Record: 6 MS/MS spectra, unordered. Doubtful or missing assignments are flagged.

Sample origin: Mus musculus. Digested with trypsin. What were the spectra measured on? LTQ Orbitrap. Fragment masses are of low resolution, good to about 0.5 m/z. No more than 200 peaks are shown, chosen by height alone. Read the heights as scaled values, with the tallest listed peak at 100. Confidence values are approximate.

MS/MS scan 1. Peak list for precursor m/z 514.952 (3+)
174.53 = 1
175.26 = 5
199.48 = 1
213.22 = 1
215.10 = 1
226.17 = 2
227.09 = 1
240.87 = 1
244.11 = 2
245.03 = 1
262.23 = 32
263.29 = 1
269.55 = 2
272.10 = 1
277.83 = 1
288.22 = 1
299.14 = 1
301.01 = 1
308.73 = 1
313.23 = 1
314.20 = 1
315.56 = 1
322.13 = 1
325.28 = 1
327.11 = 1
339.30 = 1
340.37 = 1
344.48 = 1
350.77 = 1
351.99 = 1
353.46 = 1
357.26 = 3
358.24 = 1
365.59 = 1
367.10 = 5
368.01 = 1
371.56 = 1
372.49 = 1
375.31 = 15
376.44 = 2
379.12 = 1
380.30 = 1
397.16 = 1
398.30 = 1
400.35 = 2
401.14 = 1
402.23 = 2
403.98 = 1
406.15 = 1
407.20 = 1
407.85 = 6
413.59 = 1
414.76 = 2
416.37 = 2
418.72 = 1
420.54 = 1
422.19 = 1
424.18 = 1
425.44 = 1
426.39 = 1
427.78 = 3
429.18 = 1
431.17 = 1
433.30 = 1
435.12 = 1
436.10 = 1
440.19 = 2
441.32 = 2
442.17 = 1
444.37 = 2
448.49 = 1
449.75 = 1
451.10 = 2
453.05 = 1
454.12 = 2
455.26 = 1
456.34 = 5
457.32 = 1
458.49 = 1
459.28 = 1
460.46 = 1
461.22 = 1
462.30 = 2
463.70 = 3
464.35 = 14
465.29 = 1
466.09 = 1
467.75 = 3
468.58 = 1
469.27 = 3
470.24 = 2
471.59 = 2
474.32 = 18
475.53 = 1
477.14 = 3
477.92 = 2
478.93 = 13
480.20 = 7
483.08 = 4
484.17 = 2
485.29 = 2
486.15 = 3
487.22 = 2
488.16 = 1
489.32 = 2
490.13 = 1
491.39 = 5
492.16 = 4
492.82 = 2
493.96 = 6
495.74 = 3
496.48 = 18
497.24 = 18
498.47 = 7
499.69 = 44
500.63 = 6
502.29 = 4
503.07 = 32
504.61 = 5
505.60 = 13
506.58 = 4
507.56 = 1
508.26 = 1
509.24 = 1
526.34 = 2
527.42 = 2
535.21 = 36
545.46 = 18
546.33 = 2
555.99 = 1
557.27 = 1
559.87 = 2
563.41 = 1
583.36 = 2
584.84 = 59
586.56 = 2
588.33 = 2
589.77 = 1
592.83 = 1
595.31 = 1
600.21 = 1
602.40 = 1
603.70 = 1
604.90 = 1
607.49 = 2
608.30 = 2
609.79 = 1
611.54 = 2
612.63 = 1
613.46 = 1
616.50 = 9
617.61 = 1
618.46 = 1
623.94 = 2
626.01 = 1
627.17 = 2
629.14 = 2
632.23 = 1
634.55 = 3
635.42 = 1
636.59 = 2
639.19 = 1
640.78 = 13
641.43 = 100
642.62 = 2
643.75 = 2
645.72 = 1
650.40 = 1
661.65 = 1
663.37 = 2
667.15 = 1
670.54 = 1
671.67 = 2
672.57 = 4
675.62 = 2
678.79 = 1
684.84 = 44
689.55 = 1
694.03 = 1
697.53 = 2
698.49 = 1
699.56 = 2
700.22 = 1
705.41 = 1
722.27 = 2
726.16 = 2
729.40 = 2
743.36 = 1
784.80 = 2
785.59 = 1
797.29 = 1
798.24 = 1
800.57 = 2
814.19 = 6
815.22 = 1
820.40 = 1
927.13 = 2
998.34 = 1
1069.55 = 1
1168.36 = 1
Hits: {"(cam)-AAQLC(cam)AAALAAVLSR": "60%"}
Ions assigned: y1 175.26, y2 262.23, y3 375.31, y4 474.32, y5 545.46, y6 616.50, y7 729.40, b8²⁺ 407.85, b9²⁺ 464.35, b10²⁺ 499.69, b11²⁺ 535.21, b12²⁺ 584.84, b13²⁺ 641.43, b14²⁺ 684.84, y3-H2O 357.26, y4-H2O 456.34, y5-H2O 527.42, y3-H2O+i 358.24, y3+i 376.44, y4-H2O+i 457.32, y5+i 546.33, y6+i 617.61

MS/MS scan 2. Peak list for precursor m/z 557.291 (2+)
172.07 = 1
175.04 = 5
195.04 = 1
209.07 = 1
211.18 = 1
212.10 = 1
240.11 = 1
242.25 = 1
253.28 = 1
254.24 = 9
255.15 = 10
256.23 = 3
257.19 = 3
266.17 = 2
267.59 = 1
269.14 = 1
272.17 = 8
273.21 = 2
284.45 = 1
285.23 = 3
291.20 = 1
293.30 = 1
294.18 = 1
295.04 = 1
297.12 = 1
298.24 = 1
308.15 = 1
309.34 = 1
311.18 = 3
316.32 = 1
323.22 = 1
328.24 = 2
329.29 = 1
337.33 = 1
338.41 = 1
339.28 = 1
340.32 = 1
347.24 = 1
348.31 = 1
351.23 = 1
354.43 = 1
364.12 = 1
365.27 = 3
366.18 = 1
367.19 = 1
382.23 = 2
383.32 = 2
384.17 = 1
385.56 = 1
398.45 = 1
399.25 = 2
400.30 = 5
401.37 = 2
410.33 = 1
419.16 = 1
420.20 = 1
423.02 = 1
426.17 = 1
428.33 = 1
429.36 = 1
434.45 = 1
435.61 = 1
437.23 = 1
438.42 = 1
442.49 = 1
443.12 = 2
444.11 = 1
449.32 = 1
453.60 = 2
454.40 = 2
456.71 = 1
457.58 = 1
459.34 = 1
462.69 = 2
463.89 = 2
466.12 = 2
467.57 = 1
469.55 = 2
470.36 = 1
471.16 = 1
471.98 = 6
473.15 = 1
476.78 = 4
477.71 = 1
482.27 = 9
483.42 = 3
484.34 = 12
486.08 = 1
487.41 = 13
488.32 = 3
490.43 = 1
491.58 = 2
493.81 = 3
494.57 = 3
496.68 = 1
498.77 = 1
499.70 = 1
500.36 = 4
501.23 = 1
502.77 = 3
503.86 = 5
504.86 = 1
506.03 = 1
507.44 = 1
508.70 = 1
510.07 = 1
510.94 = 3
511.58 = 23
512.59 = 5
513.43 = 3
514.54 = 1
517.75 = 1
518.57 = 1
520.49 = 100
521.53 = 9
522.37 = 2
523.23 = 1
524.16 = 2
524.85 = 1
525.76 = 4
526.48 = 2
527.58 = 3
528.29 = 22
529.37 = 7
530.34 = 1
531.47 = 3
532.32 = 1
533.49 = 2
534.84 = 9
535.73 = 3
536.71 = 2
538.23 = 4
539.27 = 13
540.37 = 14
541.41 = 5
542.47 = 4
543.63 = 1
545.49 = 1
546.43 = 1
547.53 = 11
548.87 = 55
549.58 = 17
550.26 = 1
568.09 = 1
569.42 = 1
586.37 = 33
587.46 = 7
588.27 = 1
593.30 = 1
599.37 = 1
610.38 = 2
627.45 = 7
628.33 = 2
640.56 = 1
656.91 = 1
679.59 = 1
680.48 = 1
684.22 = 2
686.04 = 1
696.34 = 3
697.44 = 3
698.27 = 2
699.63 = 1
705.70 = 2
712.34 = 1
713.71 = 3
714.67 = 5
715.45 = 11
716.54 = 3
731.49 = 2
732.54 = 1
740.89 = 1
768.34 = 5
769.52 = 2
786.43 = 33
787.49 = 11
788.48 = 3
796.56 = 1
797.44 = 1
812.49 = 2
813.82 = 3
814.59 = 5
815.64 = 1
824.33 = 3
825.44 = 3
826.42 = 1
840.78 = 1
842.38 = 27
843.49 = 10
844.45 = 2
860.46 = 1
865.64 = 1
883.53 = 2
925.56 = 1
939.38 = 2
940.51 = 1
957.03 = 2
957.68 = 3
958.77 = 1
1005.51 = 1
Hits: {"(cam)-NRAEVSQPR": "75%"}
Ions assigned: y2 272.17, y3 400.30, y4 487.41, y5 586.37, y6 715.45, y7 786.43, b3 399.25, b4 528.29, b5 627.45, b7 842.38, y2-H2O 254.24, y2-NH3 255.15, y7-H2O 768.34, b2-NH3 311.18, b6-H2O 696.34, y4+i 488.32, b4+i 529.37, y5+i 587.46, b5+i 628.33, y6+i 716.54, y7-H2O+i 769.52, y7+i 787.49, b7+i 843.49

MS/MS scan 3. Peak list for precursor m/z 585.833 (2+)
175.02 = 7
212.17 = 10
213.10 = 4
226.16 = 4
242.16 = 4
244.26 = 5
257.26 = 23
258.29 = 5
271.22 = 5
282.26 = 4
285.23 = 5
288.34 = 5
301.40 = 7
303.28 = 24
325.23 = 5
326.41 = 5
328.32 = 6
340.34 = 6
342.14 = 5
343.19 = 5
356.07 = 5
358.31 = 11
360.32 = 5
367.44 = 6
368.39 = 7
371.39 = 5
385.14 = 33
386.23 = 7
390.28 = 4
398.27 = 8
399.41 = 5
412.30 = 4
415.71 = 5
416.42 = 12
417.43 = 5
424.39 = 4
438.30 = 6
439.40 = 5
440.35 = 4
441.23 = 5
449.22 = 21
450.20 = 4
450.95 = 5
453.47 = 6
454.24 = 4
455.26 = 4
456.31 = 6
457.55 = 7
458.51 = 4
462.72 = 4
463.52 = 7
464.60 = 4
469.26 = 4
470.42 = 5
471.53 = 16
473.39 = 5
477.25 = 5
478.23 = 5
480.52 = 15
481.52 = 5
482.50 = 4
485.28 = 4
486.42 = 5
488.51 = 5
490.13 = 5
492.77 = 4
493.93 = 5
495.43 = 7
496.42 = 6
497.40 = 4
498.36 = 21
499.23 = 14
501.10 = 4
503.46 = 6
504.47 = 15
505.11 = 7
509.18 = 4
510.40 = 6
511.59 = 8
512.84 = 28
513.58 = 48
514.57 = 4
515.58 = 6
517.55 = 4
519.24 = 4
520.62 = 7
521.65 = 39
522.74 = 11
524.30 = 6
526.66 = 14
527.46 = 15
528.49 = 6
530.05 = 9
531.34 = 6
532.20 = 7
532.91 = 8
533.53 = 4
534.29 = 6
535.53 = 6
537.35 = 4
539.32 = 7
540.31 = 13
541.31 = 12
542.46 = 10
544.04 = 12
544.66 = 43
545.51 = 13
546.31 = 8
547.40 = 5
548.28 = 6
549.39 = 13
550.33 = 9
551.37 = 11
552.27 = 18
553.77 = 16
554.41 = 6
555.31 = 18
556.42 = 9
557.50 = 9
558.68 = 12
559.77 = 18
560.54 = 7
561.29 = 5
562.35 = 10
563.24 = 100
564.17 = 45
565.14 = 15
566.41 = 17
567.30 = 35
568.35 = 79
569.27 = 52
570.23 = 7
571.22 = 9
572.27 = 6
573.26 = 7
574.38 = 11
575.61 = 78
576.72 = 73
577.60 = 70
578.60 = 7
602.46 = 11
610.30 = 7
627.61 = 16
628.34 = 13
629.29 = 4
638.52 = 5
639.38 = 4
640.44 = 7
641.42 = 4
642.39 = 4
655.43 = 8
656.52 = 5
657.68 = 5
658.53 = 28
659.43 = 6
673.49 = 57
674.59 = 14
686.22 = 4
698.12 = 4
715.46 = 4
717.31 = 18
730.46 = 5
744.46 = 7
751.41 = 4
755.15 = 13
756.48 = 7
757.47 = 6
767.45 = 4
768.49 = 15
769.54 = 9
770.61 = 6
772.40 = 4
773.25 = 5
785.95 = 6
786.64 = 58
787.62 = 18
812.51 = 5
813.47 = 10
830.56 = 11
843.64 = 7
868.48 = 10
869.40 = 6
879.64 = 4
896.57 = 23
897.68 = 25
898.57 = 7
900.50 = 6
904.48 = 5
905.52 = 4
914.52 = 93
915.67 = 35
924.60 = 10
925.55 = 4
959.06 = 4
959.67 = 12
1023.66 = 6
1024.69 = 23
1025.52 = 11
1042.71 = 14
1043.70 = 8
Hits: {"(cam)-AQQLEQIRK": "90%"}
PTMs: carbamidomethylation on the N-terminus
Chemical formula: C49H87N17O16
Bond coverage: 7 of 8
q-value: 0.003
Protein: Inositol-3-phosphate synthase 1 (Isyna1, Q9JHU9)
Ions assigned: y2 303.28, y3 416.42, y5 673.49, y6 786.64, y7 914.52, y8 1042.71, b2 257.26, b3 385.14, b4 498.36, b7 868.48, b8 1024.69, y4-NH3 527.46, y5-H2O 655.43, y7-H2O 896.57, b3+i 386.23, y3+i 417.43, y4-NH3+i 528.49, y5+i 674.59, y6+i 787.62, b7+i 869.40, y7+i 915.67, b8+i 1025.52, y8+i 1043.70

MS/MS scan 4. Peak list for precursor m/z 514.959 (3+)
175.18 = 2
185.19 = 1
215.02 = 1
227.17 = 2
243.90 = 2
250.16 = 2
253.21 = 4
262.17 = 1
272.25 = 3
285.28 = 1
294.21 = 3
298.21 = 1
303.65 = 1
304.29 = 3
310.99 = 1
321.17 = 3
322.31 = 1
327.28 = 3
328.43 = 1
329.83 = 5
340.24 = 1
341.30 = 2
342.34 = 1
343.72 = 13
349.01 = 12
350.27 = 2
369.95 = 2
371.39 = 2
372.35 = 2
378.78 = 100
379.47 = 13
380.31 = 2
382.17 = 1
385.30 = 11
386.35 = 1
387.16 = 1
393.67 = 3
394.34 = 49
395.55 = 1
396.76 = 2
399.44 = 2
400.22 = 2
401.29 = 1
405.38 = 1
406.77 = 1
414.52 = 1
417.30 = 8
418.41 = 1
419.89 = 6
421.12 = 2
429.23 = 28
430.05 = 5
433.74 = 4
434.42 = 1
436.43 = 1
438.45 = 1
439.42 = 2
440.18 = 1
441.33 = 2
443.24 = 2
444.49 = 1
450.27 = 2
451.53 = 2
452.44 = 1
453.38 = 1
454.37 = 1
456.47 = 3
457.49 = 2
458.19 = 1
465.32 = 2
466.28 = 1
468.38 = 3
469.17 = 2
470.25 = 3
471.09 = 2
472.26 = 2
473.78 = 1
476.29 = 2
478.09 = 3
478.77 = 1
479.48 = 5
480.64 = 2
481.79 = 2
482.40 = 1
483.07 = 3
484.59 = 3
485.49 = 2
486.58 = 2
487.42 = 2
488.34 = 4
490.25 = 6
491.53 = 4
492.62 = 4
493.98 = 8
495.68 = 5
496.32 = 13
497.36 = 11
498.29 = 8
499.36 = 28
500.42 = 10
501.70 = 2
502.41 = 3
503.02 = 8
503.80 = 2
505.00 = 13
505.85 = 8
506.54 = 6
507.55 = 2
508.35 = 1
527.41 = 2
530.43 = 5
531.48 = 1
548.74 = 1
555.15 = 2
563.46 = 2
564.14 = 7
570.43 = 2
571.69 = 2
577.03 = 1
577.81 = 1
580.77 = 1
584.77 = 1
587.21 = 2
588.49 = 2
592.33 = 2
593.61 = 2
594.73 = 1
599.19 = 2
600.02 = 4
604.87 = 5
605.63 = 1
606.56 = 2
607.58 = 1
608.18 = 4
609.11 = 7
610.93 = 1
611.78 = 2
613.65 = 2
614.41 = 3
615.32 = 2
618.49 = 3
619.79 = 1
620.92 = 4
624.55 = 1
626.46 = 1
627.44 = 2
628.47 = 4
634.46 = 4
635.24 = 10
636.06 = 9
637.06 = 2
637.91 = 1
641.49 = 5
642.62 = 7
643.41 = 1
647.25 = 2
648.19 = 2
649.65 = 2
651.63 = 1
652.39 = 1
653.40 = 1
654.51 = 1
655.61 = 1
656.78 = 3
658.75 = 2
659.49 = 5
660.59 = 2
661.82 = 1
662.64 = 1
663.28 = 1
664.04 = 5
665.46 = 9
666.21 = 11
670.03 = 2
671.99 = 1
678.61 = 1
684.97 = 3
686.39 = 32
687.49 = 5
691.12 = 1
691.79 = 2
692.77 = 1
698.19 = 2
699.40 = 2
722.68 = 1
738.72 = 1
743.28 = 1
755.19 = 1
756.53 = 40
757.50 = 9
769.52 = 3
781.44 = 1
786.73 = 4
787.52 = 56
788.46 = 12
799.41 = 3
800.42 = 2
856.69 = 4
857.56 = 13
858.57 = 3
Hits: {"(cam)-LRYPVTPELLER": "60%"}
Ions assigned: y2 304.29, y3 417.30, y4 530.43, y5 659.49, y6 756.53, y6²⁺ 378.78, y7 857.56, y7²⁺ 429.23, b2 327.28, b3 490.25, b5 686.39, b5²⁺ 343.72, b6 787.52, b6²⁺ 394.34, b6-H2O²⁺ 385.30, y3+i 418.41, y4+i 531.48, y5+i 660.59, b5+i 687.49, y6+i 757.50, b6+i 788.46, y7+i 858.57

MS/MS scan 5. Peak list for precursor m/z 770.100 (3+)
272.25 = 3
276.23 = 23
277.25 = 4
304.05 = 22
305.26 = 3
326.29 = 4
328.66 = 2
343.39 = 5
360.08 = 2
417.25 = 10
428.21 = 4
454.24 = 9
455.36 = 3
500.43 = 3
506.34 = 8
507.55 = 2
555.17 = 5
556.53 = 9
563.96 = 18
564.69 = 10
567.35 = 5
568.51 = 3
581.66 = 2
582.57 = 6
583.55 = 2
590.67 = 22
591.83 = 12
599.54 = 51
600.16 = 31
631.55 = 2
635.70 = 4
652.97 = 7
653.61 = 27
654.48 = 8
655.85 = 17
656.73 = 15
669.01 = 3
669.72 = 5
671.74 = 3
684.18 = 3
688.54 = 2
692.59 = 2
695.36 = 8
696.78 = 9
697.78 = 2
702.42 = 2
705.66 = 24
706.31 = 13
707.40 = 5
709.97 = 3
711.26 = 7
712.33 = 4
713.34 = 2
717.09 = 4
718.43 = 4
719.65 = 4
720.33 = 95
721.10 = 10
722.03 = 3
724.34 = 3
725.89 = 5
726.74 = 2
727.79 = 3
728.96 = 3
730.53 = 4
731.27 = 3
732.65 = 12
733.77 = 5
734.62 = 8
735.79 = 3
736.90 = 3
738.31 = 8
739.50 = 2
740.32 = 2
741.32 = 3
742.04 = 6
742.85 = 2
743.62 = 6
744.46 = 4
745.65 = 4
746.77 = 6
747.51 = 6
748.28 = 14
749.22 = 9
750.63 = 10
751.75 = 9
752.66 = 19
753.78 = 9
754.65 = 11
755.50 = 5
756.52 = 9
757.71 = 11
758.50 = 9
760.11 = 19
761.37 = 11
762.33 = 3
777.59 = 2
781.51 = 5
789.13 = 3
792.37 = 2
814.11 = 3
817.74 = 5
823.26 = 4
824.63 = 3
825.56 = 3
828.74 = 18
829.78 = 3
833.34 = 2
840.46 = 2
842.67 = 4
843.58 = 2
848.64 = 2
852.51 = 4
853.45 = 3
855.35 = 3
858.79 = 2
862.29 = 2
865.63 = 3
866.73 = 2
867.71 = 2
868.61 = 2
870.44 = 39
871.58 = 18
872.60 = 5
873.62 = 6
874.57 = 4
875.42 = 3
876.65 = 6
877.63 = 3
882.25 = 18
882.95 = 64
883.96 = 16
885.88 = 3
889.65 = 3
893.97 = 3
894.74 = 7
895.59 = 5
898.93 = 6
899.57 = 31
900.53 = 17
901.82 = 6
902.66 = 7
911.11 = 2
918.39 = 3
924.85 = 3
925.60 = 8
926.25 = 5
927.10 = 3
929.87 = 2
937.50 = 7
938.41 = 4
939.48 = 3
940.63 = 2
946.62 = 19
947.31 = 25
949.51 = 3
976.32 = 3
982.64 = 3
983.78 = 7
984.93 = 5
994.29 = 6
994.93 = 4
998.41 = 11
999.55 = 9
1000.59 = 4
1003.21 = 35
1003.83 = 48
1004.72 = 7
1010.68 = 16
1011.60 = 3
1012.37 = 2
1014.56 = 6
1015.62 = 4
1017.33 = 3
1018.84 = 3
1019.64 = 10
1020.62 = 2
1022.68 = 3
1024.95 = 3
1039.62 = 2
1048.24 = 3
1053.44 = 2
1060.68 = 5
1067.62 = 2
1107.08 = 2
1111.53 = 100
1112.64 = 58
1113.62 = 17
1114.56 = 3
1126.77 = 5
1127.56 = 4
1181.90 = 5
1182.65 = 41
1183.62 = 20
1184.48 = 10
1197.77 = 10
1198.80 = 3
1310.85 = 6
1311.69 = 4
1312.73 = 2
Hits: {"(cam)-FVIKPIDKKAPDFVFYAPR": "65%"}
Ions assigned: y2 272.25, y4 506.34, y5 653.61, y6 752.66, y7 899.57, y8 1014.56, y9 1111.53, y10 1182.65, y11²⁺ 655.85, y12²⁺ 720.33, y15²⁺ 882.95, y16²⁺ 946.62, y17²⁺ 1003.21, b2 304.05, b3 417.25, b7 870.44, b9 1126.77, b9²⁺ 563.96, b10 1197.77, b10²⁺ 599.54, b12²⁺ 705.66, b14²⁺ 828.74, a2 276.23, y9²⁺ or y14³⁺ 556.53, y5+i 654.48, y6+i 753.78, b7+i 871.58, y7+i 900.53, y8+i 1015.62, y9+i 1112.64, y10+i 1183.62, b10+i 1198.80

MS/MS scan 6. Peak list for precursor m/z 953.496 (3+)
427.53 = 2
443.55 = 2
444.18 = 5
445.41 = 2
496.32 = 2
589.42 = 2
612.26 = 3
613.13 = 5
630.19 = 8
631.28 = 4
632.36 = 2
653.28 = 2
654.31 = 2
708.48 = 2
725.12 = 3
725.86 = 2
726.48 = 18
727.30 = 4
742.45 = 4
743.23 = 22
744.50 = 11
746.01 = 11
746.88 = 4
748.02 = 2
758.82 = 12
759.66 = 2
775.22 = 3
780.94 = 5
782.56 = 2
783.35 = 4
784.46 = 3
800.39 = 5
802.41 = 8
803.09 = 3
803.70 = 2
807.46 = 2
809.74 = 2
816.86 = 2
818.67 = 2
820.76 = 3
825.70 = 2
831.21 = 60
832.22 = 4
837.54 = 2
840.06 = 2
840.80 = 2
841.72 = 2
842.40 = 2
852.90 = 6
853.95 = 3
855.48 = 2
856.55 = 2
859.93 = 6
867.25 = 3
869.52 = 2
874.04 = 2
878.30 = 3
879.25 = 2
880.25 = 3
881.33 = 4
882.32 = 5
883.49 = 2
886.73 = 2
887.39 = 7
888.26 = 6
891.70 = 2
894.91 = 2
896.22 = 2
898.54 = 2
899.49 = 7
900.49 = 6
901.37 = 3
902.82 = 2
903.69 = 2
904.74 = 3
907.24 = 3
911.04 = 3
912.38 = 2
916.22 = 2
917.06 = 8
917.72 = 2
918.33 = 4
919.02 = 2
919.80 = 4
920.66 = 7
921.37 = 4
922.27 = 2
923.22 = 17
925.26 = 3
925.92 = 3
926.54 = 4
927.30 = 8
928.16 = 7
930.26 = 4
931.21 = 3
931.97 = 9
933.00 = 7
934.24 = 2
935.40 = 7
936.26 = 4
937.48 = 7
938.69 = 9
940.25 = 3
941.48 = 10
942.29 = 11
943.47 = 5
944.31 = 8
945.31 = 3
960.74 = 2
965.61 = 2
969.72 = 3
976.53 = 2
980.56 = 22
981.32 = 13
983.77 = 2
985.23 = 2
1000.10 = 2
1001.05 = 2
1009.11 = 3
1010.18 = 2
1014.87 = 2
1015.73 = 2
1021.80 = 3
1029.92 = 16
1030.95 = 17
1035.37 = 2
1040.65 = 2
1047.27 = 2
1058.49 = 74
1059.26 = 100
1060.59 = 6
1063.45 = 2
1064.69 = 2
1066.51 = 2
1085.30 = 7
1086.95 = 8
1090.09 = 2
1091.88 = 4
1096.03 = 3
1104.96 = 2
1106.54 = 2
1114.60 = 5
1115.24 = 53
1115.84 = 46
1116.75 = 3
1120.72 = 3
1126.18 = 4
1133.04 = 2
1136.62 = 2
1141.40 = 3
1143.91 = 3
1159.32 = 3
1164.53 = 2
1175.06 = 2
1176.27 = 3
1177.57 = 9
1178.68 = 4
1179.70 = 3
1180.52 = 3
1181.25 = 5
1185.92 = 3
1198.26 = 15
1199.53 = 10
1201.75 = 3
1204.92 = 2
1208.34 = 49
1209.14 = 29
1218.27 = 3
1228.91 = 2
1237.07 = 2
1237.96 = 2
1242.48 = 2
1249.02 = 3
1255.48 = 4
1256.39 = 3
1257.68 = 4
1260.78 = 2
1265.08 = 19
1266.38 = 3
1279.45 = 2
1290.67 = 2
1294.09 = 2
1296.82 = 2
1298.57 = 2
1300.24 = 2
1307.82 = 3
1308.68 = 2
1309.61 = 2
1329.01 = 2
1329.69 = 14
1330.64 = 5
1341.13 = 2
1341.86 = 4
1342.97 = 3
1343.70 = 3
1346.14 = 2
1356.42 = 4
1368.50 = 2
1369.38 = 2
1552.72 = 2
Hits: {"(cam)-GSELWLGVDALGLNIYEQNDRLTPK": "70%"}
Ions assigned: y12²⁺ 746.01, y14²⁺ 831.21, y16²⁺ 923.22, y17²⁺ 980.56, y18²⁺ 1029.92, y19²⁺ 1058.49, y20²⁺ 1115.24, y21²⁺ 1208.34, y22²⁺ 1265.08, y23²⁺ 1329.69, b4 444.18, b5 630.19, b6 743.23, b7 800.39, b8 899.49, b5+i 631.28